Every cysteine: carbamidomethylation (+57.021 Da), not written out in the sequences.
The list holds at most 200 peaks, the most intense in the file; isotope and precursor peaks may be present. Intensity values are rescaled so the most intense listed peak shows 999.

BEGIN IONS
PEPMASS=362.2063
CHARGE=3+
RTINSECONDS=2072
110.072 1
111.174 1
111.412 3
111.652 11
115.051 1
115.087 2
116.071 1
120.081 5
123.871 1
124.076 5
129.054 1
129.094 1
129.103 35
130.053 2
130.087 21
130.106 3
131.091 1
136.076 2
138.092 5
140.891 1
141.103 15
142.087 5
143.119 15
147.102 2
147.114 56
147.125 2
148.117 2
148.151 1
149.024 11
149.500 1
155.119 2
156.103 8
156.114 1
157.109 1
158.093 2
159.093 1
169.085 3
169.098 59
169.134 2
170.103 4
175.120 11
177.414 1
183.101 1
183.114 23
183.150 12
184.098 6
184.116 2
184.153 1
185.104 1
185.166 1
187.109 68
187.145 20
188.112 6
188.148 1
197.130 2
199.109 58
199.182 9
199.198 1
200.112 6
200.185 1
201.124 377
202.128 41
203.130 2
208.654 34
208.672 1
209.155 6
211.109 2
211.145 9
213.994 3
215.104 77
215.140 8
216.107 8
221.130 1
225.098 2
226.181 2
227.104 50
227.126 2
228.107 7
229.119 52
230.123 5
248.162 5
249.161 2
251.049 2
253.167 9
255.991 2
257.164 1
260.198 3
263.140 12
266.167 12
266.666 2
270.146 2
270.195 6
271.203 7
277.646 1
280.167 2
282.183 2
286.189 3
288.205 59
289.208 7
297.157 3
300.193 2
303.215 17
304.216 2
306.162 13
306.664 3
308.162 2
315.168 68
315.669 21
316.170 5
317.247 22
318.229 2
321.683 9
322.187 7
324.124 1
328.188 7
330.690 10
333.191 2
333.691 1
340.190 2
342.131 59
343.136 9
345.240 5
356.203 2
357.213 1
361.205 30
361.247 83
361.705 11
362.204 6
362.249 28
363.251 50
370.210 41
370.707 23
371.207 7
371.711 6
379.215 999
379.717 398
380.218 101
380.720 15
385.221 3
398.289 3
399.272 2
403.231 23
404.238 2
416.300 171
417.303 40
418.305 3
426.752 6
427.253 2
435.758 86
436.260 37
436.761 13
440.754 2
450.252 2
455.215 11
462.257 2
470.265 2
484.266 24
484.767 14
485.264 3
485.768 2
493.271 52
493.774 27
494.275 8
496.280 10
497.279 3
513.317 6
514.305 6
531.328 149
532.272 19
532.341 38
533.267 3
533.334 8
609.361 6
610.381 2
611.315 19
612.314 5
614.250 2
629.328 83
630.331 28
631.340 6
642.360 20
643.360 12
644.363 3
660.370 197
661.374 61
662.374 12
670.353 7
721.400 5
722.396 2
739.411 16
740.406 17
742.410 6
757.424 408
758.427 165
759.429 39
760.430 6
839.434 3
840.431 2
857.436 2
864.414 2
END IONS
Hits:
#1 VDLPEDLRK [0.99]
Intensity explained: 80%
Source protein: Complexin-4 (CPLX4, Q7Z7G2)
Protein positions: 100-108
Residues the ladder does not order: none
Labelled peaks: 379.22 y6²⁺, 757.42 y6, 379.72 y6²⁺ isotope, 201.12 int(DL-CO), 660.37 y5, 416.30 y3, 758.43 y6 isotope, 531.33 y4, 380.22 y6²⁺ 2nd isotope, 435.76 y7²⁺, 215.10 b2, 187.11 a2, 661.37 y5 isotope, 342.13 int(PED), 199.11 int(PE-CO), 147.11 y1, 229.12 int(DL), 493.27 y8²⁺, 227.10 int(PE), 370.21 y6-H2O²⁺, 202.13 int(DL-CO) isotope, 417.30 y3 isotope, 759.43 y6 2nd isotope, 436.26 y7²⁺ isotope, 129.10 y1-H2O, 208.65 y3²⁺, 493.77 y8²⁺ isotope, 484.27 y8-H2O²⁺, 130.09 y1-NH3, 642.36 y5-H2O, 611.32 int(PEDLR), 303.22 y2, 739.41 y6-H2O, 380.72 y6²⁺ 3rd isotope, 484.77 y8-H2O²⁺ isotope, 436.76 y7²⁺ 2nd isotope, 662.37 y5 2nd isotope, 183.15 int(LP-CO), 643.36 y5-H2O isotope, 266.17 y4²⁺, 455.22 int(DLPE), 330.69 y5²⁺, 211.15 int(LP), 343.14 int(PED) isotope, 321.68 y5-H2O²⁺, 494.28 y8²⁺ 2nd isotope, 216.11 b2 isotope, 228.11 int(PE) isotope, 322.19 y5-H2O²⁺ isotope, 328.19 b3, 209.16 y3²⁺ isotope, 513.32 y4-H2O, 200.11 int(PE-CO) isotope, 188.11 a2 isotope, 362.20 prec³⁺, 514.31 y4-NH3, 760.43 y6 3rd isotope, 426.75 y7-H2O²⁺, 270.20 int(LR), 230.12 int(DL) isotope, 612.31 int(PEDLR) isotope, 398.29 y3-H2O, 485.26 y8-H2O²⁺ 2nd isotope, 644.36 y5-H2O 2nd isotope, 286.19 y2-NH3, 385.22 int(DLR), 418.31 y3 2nd isotope, 130.11 y1-H2O isotope, 203.13 int(DL-CO) 2nd isotope, 399.27 y3-NH3, 148.12 y1 isotope, 485.77 y8-H2O²⁺ 3rd isotope, 304.22 y2 isotope, 340.19 int(LPE), 427.25 y7-H2O²⁺ isotope, 266.67 y4²⁺ isotope, 356.20 prec-H2O³⁺, 300.19 a3, 184.15 int(LP-CO) isotope, 257.16 y4-H2O²⁺, 131.09 y1-NH3 isotope

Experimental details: Derived from Homo sapiens. Peptides were fragmented with HCD.